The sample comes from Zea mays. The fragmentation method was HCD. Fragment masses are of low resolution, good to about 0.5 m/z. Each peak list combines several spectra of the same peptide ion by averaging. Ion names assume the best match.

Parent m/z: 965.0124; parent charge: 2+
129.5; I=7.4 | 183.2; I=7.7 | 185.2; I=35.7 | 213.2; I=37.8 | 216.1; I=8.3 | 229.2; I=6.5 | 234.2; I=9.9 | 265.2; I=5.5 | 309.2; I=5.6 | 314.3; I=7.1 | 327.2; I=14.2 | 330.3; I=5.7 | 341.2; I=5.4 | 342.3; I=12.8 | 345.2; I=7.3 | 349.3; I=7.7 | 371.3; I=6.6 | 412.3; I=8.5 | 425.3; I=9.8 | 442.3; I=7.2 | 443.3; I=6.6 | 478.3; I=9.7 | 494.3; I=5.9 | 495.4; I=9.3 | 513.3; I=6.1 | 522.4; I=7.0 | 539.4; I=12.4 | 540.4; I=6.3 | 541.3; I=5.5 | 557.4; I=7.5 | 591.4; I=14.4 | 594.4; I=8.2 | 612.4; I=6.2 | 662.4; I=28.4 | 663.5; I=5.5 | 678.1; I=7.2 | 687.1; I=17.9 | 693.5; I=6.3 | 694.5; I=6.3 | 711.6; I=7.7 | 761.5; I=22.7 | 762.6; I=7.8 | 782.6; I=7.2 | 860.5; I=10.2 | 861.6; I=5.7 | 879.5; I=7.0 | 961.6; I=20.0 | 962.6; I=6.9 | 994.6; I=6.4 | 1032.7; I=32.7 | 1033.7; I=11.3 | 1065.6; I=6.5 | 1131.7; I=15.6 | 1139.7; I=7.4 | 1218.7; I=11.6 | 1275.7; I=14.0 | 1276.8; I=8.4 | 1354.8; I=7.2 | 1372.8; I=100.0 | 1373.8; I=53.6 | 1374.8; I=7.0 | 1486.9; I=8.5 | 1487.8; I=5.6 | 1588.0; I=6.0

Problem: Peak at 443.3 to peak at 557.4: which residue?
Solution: Here the gap is 114.1, a match for asparagine (N) with its residue mass of 114.0.

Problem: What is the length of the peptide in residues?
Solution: Peptide length = 19 residues.

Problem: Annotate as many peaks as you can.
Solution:
234.2: y2 +SK
349.3: y3 +D
478.3: y4 +E
591.4: y5 +L
662.4: y6 +A
761.5: y7 +V
860.5: y8 +V
961.6: y9 +T
1032.7: y10 +A
1131.7: y11 +V
1218.7: y12 +S
1275.7: y13 +G
1372.8: y14 +P
687.1: y14^2+
1486.9: y15 +N
1588.0: y16 +T
213.2: b2 +IV
342.3: b3 +E
443.3: b4 +T
557.4: b5 +N
711.6: b7 +PG
216.1: y2-18
1354.8: y14-18
425.3: b4-18
539.4: b5-18
693.5: b7-18
694.5: b7-17
879.5: b9-18
185.2: a2
314.3: a3
663.5: y6 13C
762.6: y7 13C
861.6: y8 13C
962.6: y9 13C
1033.7: y10 13C
1276.8: y13 13C
1373.8: y14 13C
1487.8: y15 13C

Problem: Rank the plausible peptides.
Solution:
1) IVETNPGSVATVVALEDSK: firm

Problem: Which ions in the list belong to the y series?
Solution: y2, y3, y4, y5, y6, y7, y8, y9, y10, y11, y12, y13, y14, y15 and y16.

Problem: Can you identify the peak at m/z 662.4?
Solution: The ion at m/z 662.4 is y6, corresponding to the last 6 residues (ALEDSK), charge 1+.

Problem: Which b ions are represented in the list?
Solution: b2, b3, b4, b5 and b7.

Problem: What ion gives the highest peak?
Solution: Identity of m/z 1372.8: y14 - the last 14 residues (PGSVATVVALEDSK), charge 1+.